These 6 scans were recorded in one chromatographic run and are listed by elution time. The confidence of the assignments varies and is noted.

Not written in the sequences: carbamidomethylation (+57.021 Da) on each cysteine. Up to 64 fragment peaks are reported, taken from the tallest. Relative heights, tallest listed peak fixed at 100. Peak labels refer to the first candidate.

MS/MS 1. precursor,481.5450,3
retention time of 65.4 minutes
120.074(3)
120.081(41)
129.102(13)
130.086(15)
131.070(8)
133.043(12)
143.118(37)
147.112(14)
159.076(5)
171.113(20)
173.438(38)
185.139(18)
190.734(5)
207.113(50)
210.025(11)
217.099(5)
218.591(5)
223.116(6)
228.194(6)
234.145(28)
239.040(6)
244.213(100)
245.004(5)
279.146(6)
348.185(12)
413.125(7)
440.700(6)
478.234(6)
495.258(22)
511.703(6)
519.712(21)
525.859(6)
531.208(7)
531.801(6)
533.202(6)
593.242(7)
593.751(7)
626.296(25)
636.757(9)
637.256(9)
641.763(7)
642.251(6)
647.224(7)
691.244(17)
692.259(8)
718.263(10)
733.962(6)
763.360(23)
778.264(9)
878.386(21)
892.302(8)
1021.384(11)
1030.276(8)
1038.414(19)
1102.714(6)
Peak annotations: y1+ = 147.112, y2+ = 234.145, y3+ = 348.185, y4+ = 495.258, y5+ = 626.296, y6+ = 763.360, y7+ = 878.386, y8+ = 1038.414, y8++ = 519.712, y9++ = 593.242, y10++ = 636.757, b2+ = 171.113, y1-H2O+ = 129.102, y1-NH3+ = 130.086, y4-NH3+ = 478.234, y8-NH3+ = 1021.384, a2+ = 143.118, internal AS = 159.076, internal CDH = 413.125, immonium F = 120.081, immonium C(cam) = 133.043, y10++ isotope = 637.256
Interpretation: VASFCDHMFNSK (confidence 99%)
Bonds covered: 10 of 11
Order not fixed by the main ion series: V1-A2

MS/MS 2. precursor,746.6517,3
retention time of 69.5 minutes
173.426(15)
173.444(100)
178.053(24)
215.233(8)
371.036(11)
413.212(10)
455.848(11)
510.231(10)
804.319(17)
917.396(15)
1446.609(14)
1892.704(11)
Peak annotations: y3+ = 413.212, y6+ = 804.319, y7+ = 917.396, y12+ = 1446.609
Interpretation: LSECSQSPTMEAIEDM[+15.9949]HEK (confidence 60%)

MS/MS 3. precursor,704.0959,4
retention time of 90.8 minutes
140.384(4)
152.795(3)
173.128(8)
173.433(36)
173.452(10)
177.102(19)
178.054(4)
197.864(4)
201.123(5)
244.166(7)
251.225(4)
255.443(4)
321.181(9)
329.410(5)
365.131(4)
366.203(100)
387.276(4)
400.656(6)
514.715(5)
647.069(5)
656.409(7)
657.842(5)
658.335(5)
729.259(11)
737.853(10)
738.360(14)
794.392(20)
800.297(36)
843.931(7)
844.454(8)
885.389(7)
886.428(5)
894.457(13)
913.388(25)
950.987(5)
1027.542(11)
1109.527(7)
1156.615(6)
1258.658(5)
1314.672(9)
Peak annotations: y2+ = 244.166, y6+ = 656.409, y10+ = 1027.542, y11+ = 1156.615, y13+ = 1314.672, y13++ = 657.842, y14++ = 737.853, y15++ = 794.392, y16++ = 843.931, y17++ = 894.457, y18++ = 950.987, b6+ = 729.259, b6++ = 365.131, b7+ = 800.297, b7++ = 400.656, b8+ = 913.388, b16-NH3++ = 885.389, internal TV-CO = 173.128, internal TV = 201.123, y14++ isotope = 738.360
Interpretation: HSQCSEAIITVLCGTEGAQDGLNKPK (confidence 90%)
Bonds covered: 12 of 25
Protein match: CDK5 regulatory subunit-associated protein 2 (Cdk5rap2, Q8K389)
Order not fixed by the main ion series: H1-E6, G14-T15, G17-D20, G21-K24, P25-K26

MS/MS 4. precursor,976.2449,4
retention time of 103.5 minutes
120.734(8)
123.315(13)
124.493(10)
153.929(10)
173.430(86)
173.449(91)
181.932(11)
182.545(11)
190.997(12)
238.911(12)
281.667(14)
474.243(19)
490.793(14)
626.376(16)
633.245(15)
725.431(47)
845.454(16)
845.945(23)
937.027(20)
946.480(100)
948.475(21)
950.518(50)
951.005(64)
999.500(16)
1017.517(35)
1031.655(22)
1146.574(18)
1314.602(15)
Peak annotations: y8+ = 946.480, y9+ = 1017.517, y10+ = 1146.574, b5+ = 626.376, b6+ = 725.431, b15++ = 845.454, b17++ = 950.518, y9-H2O+ = 999.500
Interpretation: RVEIQVPKPAEAPNCPLPSQTLENSEAPMSQLQSR (confidence 60%)

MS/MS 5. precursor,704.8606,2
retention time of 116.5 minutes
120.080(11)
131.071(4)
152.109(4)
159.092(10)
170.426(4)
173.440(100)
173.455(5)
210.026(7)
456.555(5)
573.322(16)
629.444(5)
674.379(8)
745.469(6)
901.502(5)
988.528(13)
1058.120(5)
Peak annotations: y5+ = 573.322, y6+ = 674.379, y8+ = 901.502, y9+ = 988.528, immonium F = 120.080, immonium W = 159.092
Interpretation: FSWSNLTPSELK (confidence 90%)
Bonds covered: 4 of 11
Protein match: Beta-galactosidase-1-like protein 3 (Glb1l3, A2RSQ1)
Order not fixed by the main ion series: F1-W3, N5-L6, P8-K12

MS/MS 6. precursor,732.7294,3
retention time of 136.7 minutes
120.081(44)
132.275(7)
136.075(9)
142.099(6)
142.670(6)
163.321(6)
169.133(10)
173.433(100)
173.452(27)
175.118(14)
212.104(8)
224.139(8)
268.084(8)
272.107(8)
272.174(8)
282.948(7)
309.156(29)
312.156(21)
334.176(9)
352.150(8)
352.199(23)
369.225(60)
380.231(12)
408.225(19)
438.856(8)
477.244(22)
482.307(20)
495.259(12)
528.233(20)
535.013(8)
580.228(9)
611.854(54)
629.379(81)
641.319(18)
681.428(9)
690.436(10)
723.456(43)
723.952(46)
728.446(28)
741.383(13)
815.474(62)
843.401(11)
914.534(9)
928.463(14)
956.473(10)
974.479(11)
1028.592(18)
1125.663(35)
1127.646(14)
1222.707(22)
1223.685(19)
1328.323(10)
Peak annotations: y1+ = 175.118, y2+ = 272.174, y3+ = 369.225, y4+ = 482.307, y5+ = 629.379, y6+ = 728.446, y7+ = 815.474, y8+ = 914.534, y9+ = 1028.592, y10+ = 1125.663, y11+ = 1222.707, y11++ = 611.854, b3+ = 334.176, b9+ = 974.479, y3-NH3+ = 352.199, b8-H2O+ = 843.401, b9-H2O+ = 956.473, internal PN = 212.104, internal PPN = 309.156, internal PVD = 312.156, internal PPNV = 408.225, internal PPNVS = 495.259, internal PVDSE = 528.233, internal PVDSEL = 641.319, immonium F = 120.081
Interpretation: VSFPVDSELPPNVSVFIPPR (confidence 99%)
Bonds covered: 12 of 19
Order not fixed by the main ion series: V1-F3, P4-L9

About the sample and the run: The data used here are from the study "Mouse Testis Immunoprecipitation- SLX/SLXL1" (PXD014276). The sample comes from Mus musculus. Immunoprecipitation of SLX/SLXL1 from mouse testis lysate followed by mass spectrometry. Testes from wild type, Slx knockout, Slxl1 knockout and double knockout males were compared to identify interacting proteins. Conditions of this sample: material: testis lysate; treatment: SLX/SLXL1 antibody immunoprecipitation. Digested with trypsin. Fragmentation was carried out by HCD.